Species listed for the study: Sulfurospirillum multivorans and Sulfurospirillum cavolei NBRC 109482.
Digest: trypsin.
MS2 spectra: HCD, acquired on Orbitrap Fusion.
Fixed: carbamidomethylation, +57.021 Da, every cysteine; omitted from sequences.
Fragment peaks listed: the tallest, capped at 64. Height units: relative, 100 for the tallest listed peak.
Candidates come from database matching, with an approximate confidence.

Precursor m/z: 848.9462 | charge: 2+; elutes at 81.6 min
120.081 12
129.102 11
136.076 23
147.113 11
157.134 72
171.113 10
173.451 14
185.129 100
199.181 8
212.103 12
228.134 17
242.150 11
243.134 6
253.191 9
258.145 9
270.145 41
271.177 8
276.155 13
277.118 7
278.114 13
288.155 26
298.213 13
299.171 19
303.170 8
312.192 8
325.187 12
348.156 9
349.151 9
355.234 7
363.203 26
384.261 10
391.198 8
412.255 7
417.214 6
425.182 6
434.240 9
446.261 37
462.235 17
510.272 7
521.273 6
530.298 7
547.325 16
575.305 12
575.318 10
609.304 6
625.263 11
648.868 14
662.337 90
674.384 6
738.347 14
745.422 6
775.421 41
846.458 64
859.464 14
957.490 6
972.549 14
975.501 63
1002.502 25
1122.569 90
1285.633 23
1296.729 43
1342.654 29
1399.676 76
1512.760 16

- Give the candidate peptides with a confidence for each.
  ALLGGYFEAISEGLEK
Chance of being right: 99%
Close rivals: none close

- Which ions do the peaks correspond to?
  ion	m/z
y1	147.113
y2	276.155
y4	446.261
y5	575.305
y6	662.337
y7	775.421
y8	846.458
y9	975.501
y11	1285.633
y12	1342.654
y13	1399.676
y14	1512.760
b2	185.129
b3	298.213
b4	355.234
b5	412.255
b6	575.318
y1-H2O	129.102
y2-H2O	258.145
y9-H2O	957.490
a2	157.134
a5	384.261
a6	547.325
LG internal	171.113
LGG internal	228.134
LE internal	243.134
FE internal	277.118
GGY internal	278.114
FEA internal	348.156
LGGY internal	391.198
GGYF internal	425.182
imm F	120.081
imm Y	136.076
Probable co-eluting peptide: SSLLPNILNAVSNNLK (2+), giving b3 288.155, y6 674.384, y7 745.422, y8 859.464, y9 972.549, y12 1296.729